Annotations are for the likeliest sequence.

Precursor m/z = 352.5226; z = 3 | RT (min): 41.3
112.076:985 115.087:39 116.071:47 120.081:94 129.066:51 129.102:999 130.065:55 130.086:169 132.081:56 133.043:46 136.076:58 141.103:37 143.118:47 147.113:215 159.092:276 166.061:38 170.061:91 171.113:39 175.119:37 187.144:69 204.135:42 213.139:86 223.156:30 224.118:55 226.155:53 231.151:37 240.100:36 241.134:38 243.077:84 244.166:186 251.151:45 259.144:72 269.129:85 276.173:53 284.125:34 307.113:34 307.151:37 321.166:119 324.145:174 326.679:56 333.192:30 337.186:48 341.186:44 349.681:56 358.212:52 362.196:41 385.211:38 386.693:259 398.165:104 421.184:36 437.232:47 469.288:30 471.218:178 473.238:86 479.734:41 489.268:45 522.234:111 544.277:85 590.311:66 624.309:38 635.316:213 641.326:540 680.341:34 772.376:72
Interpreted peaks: {"y1": 147.113, "y2": 244.166, "y3": 358.212, "y4": 473.238, "y5": 544.277, "y6": 641.326, "y6++": 321.166, "y7++": 385.211, "b6++": 349.681, "y1-H2O": 129.102, "y1-NH3": 130.086, "y2-H2O": 226.155, "y3-NH3": 341.186, "y6-NH3": 624.309, "b2-H2O": 269.129, "b6-H2O": 680.341, "a1": 112.076, "a2": 259.144, "FK internal": 276.173, "PAD internal": 284.125, "PADN internal": 398.165, "imm F": 120.081}
Candidates, best first:
1. [Acetyl]-PFKPADNPK (confident)
Modified residues: acetylation on the N-terminus
Mass error: +1.2 ppm
Bonds covered: 7 of 8
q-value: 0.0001
Protein match: Muscle LIM protein (692826, Q2F677)
Taxon: Bombyx mori
Measured neutral mass: 1054.546 Da
Residues the ladder does not order: P1-F2

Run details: The sample is from Bombyx mori. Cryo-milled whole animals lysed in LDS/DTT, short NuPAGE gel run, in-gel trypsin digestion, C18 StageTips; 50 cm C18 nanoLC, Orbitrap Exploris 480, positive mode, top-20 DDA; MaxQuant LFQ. Recorded for this sample: material: whole animal; time: pupa, day 3 post-pupation; stage: pupa. For digestion, trypsin was used. Instrument used: Orbitrap Exploris 480. Fragmentation used: HCD.